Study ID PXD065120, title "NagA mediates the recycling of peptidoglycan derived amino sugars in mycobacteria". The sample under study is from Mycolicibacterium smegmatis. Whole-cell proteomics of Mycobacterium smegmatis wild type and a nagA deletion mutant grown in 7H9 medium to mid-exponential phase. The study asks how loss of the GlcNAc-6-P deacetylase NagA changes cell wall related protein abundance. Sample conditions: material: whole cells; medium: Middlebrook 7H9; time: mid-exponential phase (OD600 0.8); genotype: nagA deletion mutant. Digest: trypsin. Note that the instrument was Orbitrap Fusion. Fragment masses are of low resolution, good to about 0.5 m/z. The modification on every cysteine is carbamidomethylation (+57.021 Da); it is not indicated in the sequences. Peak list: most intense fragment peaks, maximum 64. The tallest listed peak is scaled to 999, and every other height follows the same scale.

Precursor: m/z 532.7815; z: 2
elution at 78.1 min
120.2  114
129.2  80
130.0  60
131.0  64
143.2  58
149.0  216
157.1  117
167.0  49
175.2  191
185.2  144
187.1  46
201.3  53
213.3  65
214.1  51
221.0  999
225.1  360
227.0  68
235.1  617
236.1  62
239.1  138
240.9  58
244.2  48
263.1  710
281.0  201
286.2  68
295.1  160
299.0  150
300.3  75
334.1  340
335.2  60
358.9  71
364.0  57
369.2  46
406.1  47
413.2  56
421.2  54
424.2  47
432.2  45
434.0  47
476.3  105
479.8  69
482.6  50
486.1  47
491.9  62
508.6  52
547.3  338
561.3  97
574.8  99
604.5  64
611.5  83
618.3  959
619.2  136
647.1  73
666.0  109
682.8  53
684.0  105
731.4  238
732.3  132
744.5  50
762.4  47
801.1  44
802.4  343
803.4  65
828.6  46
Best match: DFAIAAAMVR (prob. 99%)
Modified residues: none | Molecular formula: C47H77N13O13S | Backbone bonds with an ion: 6 of 9 | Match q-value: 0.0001 | Organism: Mycolicibacterium smegmatis | Observed mass: 1063.548 Da
Assignments:
120.2  F immonium
157.1  y1-H2O
175.2  y1
235.1  a2
263.1  b2
334.1  b3
476.3  y4
547.3  y5
561.3  a6
618.3  y6
619.2  y6 iso1
731.4  y7
732.3  y7 iso1
802.4  y8
803.4  y8 iso1